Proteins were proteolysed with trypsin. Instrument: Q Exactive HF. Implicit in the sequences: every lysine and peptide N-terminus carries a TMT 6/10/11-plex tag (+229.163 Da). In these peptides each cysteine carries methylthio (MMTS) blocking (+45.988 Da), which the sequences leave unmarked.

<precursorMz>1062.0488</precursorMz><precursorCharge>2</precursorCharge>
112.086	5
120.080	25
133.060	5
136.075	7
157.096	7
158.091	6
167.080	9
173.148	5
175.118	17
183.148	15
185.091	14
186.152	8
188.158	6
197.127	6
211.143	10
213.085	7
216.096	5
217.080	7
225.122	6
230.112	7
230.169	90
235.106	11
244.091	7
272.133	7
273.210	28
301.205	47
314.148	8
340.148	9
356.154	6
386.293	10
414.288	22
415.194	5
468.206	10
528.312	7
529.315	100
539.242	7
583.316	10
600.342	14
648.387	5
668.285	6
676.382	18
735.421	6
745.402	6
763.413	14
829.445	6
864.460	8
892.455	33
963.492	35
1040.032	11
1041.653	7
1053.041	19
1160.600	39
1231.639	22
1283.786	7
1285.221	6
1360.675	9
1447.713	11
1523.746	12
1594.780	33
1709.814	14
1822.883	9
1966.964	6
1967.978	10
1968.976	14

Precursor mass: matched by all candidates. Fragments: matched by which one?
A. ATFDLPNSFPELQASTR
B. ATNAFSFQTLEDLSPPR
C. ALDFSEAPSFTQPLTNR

Best fit: C

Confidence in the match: 99%
Ion assignments: 175.118 (y1) | 600.342 (y5) | 829.445 (y7) | 1160.600 (y10) | 1231.639 (y11) | 1360.675 (y12) | 1447.713 (y13) | 1594.780 (y14) | 1709.814 (y15) | 1822.883 (y16) | 301.205 (b1) | 414.288 (b2) | 529.315 (b3) | 676.382 (b4) | 763.413 (b5) | 892.455 (b6) | 963.492 (b7) | 1523.746 (b12) | 158.091 (y1-NH3) | 272.133 (y2-NH3) | 583.316 (y5-NH3) | 745.402 (b5-H2O) | 273.210 (a1) | 386.293 (a2) | 648.387 (a4) | 735.421 (a5) | 864.460 (a6) | 1053.041 (precursor-H2O 2+) | 157.096 (internal PS-CO) | 167.080 (internal PS-H2O) | 183.148 (internal PL-CO) | 185.091 (internal PS) | 211.143 (internal PL) | 216.096 (internal TN) | 217.080 (internal SE) | 230.112 (internal TQ) | 235.106 (internal FS) | 112.086 (imm(R-NH3)) | 120.080 (imm(F)) | 230.169 (tag ion)